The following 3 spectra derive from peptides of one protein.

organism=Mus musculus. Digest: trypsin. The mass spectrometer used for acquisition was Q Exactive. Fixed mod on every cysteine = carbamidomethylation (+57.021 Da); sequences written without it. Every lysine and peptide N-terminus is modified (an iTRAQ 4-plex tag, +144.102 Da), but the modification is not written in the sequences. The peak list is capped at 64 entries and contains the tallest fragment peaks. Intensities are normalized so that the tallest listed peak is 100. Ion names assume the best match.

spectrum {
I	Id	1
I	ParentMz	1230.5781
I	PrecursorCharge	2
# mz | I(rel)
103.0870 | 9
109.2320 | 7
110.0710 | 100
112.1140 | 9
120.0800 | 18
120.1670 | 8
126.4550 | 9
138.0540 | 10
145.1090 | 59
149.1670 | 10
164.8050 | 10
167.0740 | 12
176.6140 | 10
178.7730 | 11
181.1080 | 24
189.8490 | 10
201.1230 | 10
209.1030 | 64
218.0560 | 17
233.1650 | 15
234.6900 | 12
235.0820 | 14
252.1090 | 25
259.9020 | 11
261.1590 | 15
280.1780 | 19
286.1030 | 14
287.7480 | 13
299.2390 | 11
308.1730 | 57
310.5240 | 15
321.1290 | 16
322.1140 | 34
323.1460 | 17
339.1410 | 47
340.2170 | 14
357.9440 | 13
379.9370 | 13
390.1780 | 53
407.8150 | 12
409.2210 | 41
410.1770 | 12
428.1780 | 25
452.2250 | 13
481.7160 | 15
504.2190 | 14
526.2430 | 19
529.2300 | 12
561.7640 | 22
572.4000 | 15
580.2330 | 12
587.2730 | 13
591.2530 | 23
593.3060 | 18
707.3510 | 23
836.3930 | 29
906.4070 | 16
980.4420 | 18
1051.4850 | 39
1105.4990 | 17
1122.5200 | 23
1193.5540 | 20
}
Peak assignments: 390.1780 is y(3) +HAY, 504.2190 is y(4) +N, 591.2530 is y(5) +S, 308.1730 is b(1) +Y, 409.2210 is b(2) +T, 593.3060 is b(4) +PS, 707.3510 is b(5) +N, 836.3930 is b(6) +E, 980.4420 is b(8) +SG, 1051.4850 is b(9) +A, 1122.5200 is b(10) +A, 1193.5540 is b(11) +A, 1105.4990 is b(10)-NH3, 280.1780 is a(1), 181.1080 is int. HA-CO, 201.1230 is int. SL, 209.1030 is int. HA, 233.1650 is int. LF-CO, 252.1090 is int. NH, 261.1590 is int. LF, 321.1290 is int. SNH-H2O, 323.1460 is int. NHA, 339.1410 is int. SNH, 410.1770 is int. SNHA, 428.1780 is int. PSNE, 452.2250 is int. ISNH, 110.0710 is imm H, 120.0800 is imm F, 145.1090 is whole tag
ID: YTPSNESGAAASESLFISNHAY (0.99)

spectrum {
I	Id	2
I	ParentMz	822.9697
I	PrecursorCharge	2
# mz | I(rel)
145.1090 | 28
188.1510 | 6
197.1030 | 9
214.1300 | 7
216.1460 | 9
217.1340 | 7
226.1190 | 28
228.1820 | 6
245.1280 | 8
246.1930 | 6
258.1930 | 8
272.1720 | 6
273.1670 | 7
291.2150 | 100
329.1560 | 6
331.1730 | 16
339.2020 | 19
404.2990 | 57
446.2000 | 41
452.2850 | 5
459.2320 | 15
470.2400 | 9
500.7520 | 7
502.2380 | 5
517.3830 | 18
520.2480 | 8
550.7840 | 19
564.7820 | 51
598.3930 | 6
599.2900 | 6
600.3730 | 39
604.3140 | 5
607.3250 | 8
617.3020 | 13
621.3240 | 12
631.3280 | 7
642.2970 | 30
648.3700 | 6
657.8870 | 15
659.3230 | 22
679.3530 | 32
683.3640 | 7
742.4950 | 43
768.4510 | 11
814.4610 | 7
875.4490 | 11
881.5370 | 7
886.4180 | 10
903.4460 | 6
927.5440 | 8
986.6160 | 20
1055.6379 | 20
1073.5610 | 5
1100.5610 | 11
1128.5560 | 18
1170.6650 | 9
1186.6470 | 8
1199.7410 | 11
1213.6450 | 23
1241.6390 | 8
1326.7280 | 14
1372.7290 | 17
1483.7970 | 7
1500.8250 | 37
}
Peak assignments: 291.2150 is y(1) +K, 404.2990 is y(2) +I, 517.3830 is y(3) +I, 742.4950 is y(5) +PQ, 986.6160 is y(7) +PF, 1199.7410 is y(9) +GR, 600.3730 is y(9)^2, 657.8870 is y(10)^2 +D, 216.1460 is b(1) +A, 331.1730 is b(2) +D, 446.2000 is b(3) +D, 659.3230 is b(5) +GR, 903.4460 is b(7) +PF, 500.7520 is b(8)^2 +P, 1128.5560 is b(9) +Q, 564.7820 is b(9)^2, 1241.6390 is b(10) +I, 621.3240 is b(10)^2, 642.2970 is b(5)-NH3, 886.4180 is b(7)-NH3, 188.1510 is a(1), 631.3280 is a(5), 875.4490 is a(7), 1100.5610 is a(9), 1213.6450 is a(10), 814.4610 is precursor-NH3^2, 214.1300 is int. GR, 217.1340 is int. PF-CO, 226.1190 is int. PQ, 245.1280 is int. PF, 329.1560 is int. DGR, 339.2020 is int. PQI, 452.2850 is int. PQII, 470.2400 is int. PFPQ, 145.1090 is whole tag
ID: ADDGRPFPQIIK (0.99)

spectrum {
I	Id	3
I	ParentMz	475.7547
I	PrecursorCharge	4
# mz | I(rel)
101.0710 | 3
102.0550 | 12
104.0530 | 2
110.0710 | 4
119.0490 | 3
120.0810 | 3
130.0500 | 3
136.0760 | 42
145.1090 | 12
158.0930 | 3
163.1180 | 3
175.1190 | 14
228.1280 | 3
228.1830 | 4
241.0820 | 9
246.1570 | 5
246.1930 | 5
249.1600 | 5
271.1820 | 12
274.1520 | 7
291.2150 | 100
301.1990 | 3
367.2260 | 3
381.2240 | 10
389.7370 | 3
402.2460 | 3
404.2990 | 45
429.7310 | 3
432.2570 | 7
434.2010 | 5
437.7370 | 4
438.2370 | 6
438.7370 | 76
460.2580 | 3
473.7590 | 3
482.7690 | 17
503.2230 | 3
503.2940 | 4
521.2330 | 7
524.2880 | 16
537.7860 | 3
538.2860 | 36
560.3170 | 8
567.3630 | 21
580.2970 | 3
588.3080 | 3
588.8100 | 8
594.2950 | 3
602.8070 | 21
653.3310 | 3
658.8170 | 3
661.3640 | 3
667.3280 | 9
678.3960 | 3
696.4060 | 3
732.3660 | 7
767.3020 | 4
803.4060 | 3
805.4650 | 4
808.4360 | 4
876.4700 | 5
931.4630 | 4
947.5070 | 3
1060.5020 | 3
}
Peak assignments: 291.2150 is y(1) +K, 404.2990 is y(2) +I, 567.3630 is y(3) +Y, 696.4060 is y(4) +E, 274.1520 is b(1) +E, 381.2240 is b(4)^2 +NTK, 876.4700 is b(5) +D, 438.7370 is b(5)^2, 947.5070 is b(6) +A, 538.2860 is b(7)^2 +Q, 602.8070 is b(8)^2 +E, 667.3280 is b(9)^2 +E, 678.3960 is y(4)-H2O, 429.7310 is b(5)-H2O^2, 594.2950 is b(8)-NH3^2, 658.8170 is b(9)-NH3^2, 246.1570 is a(1), 560.3170 is int. TKDA, 101.0710 is imm Q, 102.0550 is imm E, 136.0760 is imm Y, 145.1090 is whole tag
ID: ENTKDAQEEYIK (0.99)

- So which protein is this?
  Fructose-bisphosphate aldolase (Aldoart2, A6ZI47).

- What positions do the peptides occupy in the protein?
  ADDGRPFPQIIK (88-99), ENTKDAQEEYIK (319-330), YTPSNESGAAASESLFISNHAY (343-364).

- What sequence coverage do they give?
  Together they cover 46 out of 364 residues (13%).